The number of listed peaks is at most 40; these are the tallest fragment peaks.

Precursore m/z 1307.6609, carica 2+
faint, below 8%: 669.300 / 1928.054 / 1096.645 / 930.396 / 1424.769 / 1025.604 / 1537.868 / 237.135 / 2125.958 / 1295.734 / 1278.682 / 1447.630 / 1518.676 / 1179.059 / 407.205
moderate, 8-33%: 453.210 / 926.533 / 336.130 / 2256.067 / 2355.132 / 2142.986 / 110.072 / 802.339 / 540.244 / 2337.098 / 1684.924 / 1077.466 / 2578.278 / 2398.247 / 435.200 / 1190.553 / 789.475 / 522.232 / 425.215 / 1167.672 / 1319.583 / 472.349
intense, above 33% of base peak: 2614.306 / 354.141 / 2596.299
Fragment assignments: 472.349 [y4], 789.475 [y7], 926.533 [y8], 1025.604 [y9], 1096.645 [y10], 1167.672 [y11], 1295.734 [y12], 1424.769 [y13], 1537.868 [y14], 1684.924 [y15], 2398.247 [y21], 354.141 [b3], 453.210 [b4], 540.244 [b5], 802.339 [b7], 930.396 [b8], 1077.466 [b9], 1190.553 [b10], 1319.583 [b11], 1518.676 [b13], 2142.986 [b19], 2256.067 [b20], 2355.132 [b21], 336.130 [b3-H2O], 435.200 [b4-H2O], 522.232 [b5-H2O], 669.300 [b6-H2O], 2125.958 [b19-NH3], 2337.098 [b21-H2O], 425.215 [a4], 2614.306 [precursor], 237.135 [internal HV], 110.072 [immonium H]
Sequence: ESHVSFDQFLEQAAVHSTELVLK
Certainty: 0.99
PTMs: none
Chemical formula: C117H180N30O38
Mass error: -0.1 ppm
Explained intensity: 86%
Cleavages seen: 17 of 22
From protein: 5'-methylthioadenosine/S-adenosylhomocysteine nucleosidase (mtnN, O32028)
Residues: 203-225
Measured neutral mass: 2613.307 Da
Residues the ladder does not order: E1-S2, F6-D7, S17-E19, L22-K23

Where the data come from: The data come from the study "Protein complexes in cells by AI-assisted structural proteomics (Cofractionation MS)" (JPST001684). The sample material stems from Bacillus subtilis subsp. subtilis str. 168. Experimental condition: strain: 168. Proteins were proteolysed with trypsin. Instrument: Q Exactive.